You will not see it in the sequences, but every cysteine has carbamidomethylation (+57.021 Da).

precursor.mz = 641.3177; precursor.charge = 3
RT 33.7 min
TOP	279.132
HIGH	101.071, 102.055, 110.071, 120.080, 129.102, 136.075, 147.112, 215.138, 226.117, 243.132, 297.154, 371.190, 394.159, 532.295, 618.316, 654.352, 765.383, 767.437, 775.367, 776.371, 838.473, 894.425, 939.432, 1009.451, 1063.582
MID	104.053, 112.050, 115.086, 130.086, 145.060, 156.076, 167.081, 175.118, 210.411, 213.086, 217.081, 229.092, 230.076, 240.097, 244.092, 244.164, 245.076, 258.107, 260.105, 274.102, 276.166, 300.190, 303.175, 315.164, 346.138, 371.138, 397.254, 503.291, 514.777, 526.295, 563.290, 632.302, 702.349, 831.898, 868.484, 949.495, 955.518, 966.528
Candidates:
1) IEQMQDNPQAIQEHLK: 0.99
Modifications: none
Formula: C81H132N24O28S
Calculated monoisotopic mass: 1920.9364 Da
Precursor mass error: -2.6 ppm
Intensity explained: 44%
Bonds covered: 10 of 15
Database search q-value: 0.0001
Protein match: Stress-induced-phosphoprotein 1 (LOC116296946, A0A6P8I070)
Neutral mass: 1920.931 Da
Stretches of unproven order: I1-E2, M4-N7, H14-L15
Peak annotations: imm Q 101.07 | imm E 102.06 | imm M 104.05 | imm H 110.07 | y1-H2O+ 129.10 | y1-NH3+ 130.09 | y1+ 147.11 | a2+ 215.14 | b2+ 243.13 | internal PQA 297.15 | b3+ 371.19 | y3+ 397.25 | y4+ 526.30 | y9++ 532.30 | y5+ 654.35 | y12-NH3++ 702.35 | y6+ 767.44 | y13++ 776.37 | y14-NH3++ 831.90 | y7+ 838.47 | y8-NH3+ 949.50 | y8+ 966.53 | y9+ 1063.58

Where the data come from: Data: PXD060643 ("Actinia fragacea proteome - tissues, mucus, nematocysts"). The sample was obtained from Actinia fragacea. Sample details: extract: SDT buffer protein extract, trypsin digest. Peptides were generated by digestion with trypsin. Measured on Q Exactive HF (HCD).